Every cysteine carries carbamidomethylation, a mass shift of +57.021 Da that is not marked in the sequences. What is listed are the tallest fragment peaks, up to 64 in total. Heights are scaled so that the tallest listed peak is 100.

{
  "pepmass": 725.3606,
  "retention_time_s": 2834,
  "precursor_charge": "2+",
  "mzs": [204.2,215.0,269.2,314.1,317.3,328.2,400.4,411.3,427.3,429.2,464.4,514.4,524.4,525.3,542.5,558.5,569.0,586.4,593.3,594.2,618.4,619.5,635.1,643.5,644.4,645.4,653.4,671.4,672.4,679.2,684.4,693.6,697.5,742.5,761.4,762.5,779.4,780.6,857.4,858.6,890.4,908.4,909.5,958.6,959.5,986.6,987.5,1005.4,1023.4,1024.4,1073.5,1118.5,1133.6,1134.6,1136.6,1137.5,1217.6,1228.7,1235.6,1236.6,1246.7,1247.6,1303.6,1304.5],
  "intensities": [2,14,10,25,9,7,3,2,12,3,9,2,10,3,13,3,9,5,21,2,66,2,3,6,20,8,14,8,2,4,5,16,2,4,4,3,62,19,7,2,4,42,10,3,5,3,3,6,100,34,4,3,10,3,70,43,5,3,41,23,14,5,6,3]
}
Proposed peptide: TLVLDEADEM(ox)LGK (confidence 99%)
Modifications: oxidation on M10 | Chemical formula: C61H104N14O24S | Matched intensity: 87% | Protein match: Probable eukaryotic initiation factor 4A (TCDM_08391, V5ASE8) | Protein positions: 168-180 | Observed mass: 1448.707 Da | Order taken from the database: T1-L2
Peak identities:
ion	m/z
y2	204.2
b2	215.0
b3	314.1
y3	317.3
b4	427.3
y4	464.4
a5	514.4
b5-H2O	524.4
b5	542.5
y10++	569.0
y5	593.3
y5 isotope	594.2
y11++	618.4
a6	643.5
b6-H2O	653.4
b6	671.4
b6 isotope	672.4
b7	742.5
y7-H2O	761.4
y7-H2O isotope	762.5
y7	779.4
y7 isotope	780.6
b8	857.4
b8 isotope	858.6
y8-H2O	890.4
y8	908.4
y8 isotope	909.5
a9	958.6
b9	986.6
y9	1023.4
y9 isotope	1024.4
y10-H2O	1118.5
b10	1133.6
b10 isotope	1134.6
y10	1136.6
y10 isotope	1137.5
y11-H2O	1217.6
b11-H2O	1228.7
y11	1235.6
y11 isotope	1236.6
b11	1246.7
b11 isotope	1247.6
b12	1303.6
b12 isotope	1304.5

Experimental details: Origin (species): Trypanosoma cruzi Dm28c. Sample conditions: strain: Dm28c; treatment: pull-down bait TceIF4AIII. Proteins were digested with trypsin. The experiment used LTQ Orbitrap XL ETD as its mass spectrometer. Fragments were measured at unit resolution, so match them within 0.5 m/z.